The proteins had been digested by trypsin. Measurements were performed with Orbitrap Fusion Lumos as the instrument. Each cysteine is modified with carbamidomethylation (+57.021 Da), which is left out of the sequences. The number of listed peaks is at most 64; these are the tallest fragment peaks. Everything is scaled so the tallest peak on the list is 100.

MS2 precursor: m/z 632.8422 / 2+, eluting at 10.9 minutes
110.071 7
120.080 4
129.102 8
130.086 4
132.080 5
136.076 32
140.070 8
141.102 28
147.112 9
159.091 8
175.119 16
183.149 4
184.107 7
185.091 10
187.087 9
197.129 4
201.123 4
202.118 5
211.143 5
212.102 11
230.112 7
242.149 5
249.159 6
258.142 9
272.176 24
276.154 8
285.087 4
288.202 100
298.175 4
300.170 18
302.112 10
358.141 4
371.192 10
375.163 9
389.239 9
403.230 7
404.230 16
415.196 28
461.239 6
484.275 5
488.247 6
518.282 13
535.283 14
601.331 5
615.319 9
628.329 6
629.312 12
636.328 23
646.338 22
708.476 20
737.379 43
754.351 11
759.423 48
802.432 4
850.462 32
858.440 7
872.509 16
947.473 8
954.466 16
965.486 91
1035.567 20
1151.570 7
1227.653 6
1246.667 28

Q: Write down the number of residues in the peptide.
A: Number of residues: 10.

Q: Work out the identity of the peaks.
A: y1 +K = 147.112 | y2 +E = 276.154 | y3 +L = 389.239 | y4 +E = 518.282 | y5 +Q = 646.338 | y6 +I = 759.423 | y7 +I = 872.509 | y8 +Y = 1035.567 | b2 +QT = 230.112 | y1-H2O = 129.102 | y1-NH3 = 130.086 | y2-H2O = 258.142 | y5-H2O = 628.329 | y5-NH3 = 629.312 | b2-H2O = 212.102 | b3-H2O = 375.163 | b4-H2O = 488.247 | b5-H2O = 601.331 | b7-H2O = 858.440 | a2 = 202.118 | internal IQE = 371.192 | internal IIQE = 484.275 | immonium Y = 136.076

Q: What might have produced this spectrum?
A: {"QTYIIQELEK": "99%"}